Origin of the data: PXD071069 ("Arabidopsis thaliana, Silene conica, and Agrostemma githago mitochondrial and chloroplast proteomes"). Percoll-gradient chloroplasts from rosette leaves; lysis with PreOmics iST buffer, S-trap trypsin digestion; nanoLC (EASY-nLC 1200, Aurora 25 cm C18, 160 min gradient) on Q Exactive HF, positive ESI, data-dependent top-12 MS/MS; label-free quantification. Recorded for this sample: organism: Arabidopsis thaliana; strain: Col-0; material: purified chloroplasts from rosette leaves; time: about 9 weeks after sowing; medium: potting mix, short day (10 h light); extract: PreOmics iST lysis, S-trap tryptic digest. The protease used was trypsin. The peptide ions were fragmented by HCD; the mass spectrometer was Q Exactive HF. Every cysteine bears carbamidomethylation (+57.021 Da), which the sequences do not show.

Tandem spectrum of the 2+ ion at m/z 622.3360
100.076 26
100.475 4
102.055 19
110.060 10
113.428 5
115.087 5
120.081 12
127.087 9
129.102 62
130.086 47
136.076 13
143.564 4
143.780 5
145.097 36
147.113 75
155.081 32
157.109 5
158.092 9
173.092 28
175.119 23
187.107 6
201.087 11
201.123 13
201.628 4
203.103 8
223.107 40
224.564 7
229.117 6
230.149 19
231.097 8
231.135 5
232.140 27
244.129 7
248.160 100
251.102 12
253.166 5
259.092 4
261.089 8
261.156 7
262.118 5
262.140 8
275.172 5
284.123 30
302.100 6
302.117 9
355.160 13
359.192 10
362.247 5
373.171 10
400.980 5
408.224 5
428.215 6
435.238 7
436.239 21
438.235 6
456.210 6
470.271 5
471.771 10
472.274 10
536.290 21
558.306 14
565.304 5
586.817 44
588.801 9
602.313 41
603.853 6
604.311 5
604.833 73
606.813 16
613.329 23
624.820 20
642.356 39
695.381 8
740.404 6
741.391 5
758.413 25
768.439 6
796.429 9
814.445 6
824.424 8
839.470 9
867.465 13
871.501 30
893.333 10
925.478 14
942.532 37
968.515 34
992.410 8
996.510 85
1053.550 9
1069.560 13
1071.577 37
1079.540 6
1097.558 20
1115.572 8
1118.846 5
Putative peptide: ATEALRPGAETK
Reliability: 0.99
Mods: none
Formula: C52H90N16O19
Calculated monoisotopic mass: 1242.6568 Da
Precursor error: +0.5 ppm
Intensity explained: 64%
Bonds covered: 10 of 11
Measured neutral mass: 1242.657 Da
Stretches of unproven order: P7-G8
Peak labels: 102.055: immonium E, 129.102: y1-H2O, 130.086: y1-NH3, 145.097: a2, 147.113: y1, 155.081: b2-H2O, 173.092: b2, 201.087: internal EA, 203.103: internal TE-CO, 230.149: y2-H2O, 231.097: internal TE, 231.135: y2-NH3, 248.160: y2, 284.123: b3-H2O, 355.160: b4-H2O, 359.192: y3-H2O, 373.171: b4, 456.210: internal PGAET, 470.271: internal EALR, 471.771: y9²⁺, 472.274: y9²⁺ isotope, 536.290: y10²⁺, 586.817: y11²⁺, 602.313: y6, 613.329: parent-H2O²⁺, 642.356: b6, 740.404: y7-H2O, 741.391: y7-NH3, 758.413: y7, 768.439: a8, 796.429: b8, 839.470: a9, 867.465: b9, 871.501: y8, 942.532: y9, 968.515: a10, 996.510: b10, 1069.560: a11, 1071.577: y10, 1079.540: b11-H2O, 1097.558: b11